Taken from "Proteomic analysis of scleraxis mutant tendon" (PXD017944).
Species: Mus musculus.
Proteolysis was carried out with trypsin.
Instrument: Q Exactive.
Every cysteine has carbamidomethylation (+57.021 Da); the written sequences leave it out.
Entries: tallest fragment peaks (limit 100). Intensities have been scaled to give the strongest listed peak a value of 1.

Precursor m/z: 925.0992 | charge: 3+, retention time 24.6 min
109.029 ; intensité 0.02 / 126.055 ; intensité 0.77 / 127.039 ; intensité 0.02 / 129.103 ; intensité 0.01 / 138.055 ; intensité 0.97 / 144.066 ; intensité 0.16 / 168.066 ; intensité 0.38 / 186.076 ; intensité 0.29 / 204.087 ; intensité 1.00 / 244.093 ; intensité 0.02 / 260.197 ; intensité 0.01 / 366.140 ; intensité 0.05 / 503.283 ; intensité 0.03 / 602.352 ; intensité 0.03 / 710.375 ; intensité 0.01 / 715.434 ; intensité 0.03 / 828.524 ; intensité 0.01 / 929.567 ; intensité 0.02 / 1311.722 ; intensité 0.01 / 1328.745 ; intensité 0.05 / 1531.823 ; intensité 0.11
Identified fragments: 260.197 = y2 +LK, 503.283 = y4 +NE, 602.352 = y5 +V, 715.434 = y6 +L, 828.524 = y7 +L, 929.567 = y8 +T, 710.375 = b7-NH3, 129.103 = a2, 138.055 = ox HexNAc fragment, 144.066 = ox HexNAc fragment, 168.066 = ox HexNAc-2H2O, 186.076 = ox HexNAc-H2O, 204.087 = ox HexNAc, 366.140 = ox HexHexNAc, 1328.745 = Y0, 1531.823 = Y1, 244.093 = int NE
Top candidate: GVNETLLVNELK with an N-glycan of about 1445 Da, composition not settled (fairly confident, 90%)
Observed mass: 2772.276 Da